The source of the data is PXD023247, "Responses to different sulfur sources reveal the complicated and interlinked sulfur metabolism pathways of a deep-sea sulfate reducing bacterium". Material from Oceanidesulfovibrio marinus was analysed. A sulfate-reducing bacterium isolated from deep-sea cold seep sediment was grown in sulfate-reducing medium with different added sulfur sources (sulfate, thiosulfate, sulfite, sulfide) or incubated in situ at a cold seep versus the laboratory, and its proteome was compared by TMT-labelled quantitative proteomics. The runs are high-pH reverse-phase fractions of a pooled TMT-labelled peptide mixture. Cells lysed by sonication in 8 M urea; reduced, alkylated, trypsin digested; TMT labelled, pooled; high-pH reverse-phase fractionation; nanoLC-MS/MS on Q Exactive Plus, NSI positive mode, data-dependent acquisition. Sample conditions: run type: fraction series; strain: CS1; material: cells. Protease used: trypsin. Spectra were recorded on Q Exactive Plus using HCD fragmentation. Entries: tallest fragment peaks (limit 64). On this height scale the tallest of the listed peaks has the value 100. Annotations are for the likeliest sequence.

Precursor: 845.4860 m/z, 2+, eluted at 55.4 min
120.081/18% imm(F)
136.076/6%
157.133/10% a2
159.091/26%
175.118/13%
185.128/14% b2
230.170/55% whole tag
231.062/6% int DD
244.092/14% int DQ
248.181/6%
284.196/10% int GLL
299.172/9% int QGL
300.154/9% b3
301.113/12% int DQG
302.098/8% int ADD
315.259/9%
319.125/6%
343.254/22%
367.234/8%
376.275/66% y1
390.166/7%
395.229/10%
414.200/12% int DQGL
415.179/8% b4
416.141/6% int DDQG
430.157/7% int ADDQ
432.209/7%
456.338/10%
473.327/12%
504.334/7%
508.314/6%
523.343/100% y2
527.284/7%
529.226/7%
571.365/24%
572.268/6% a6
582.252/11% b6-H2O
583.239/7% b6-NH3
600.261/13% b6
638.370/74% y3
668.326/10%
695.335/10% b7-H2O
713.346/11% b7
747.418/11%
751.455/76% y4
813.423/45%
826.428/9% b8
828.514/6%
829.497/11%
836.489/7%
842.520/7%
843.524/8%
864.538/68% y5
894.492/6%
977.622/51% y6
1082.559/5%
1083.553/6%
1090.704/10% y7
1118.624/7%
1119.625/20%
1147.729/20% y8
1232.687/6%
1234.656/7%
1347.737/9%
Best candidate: IADDQGLLLLDFK[TMT6plex]
Certainty: 0.99
Close rivals: none
Formula: C75[13C]4H129N16[15N]O23
Mass error: +1.3 ppm
Share of listed intensity explained: 67%
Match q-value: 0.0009